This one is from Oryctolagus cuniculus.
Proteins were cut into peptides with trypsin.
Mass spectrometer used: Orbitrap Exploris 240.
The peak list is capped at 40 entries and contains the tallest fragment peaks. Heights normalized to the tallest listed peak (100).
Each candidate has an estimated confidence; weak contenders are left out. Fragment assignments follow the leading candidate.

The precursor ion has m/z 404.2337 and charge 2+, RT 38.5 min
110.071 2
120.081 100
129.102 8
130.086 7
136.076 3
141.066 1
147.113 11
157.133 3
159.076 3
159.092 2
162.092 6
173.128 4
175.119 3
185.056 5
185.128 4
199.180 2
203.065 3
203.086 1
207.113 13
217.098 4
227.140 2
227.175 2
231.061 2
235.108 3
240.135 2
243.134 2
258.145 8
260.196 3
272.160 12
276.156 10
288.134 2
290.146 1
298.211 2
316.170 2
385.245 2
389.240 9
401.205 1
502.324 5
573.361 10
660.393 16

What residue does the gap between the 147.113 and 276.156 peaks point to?
The spacing comes out at 129.043. That corresponds to glutamate (E), residue mass 129.043.

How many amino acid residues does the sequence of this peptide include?
It contains 7 residues.

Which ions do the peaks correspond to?
120.081	F immonium
129.102	y1-H2O
130.086	y1-NH3
141.066	internal SA-H2O
147.113	y1
157.133	internal AL-CO
159.076	internal SA
185.128	internal AL
199.180	internal LL-CO
207.113	a2
217.098	b2-H2O
227.175	internal LL
235.108	b2
243.134	internal LE
258.145	y2-H2O
272.160	internal SAL
276.156	y2
288.134	b3-H2O
298.211	internal ALL
385.245	internal SALL
389.240	y3
502.324	y4
573.361	y5
660.393	y6

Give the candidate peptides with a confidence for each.
#1 FSALLEK (0.99)

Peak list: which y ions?
y1, y2, y3, y4, y5 and y6.

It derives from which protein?
Alpha-1,4 glucan phosphorylase (PYGB, G1SIB9), residues 534 to 540 (shared; other genes: 1).

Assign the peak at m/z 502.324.
m/z 502.324 is y4: the last 4 residues (LLEK), charge 1+.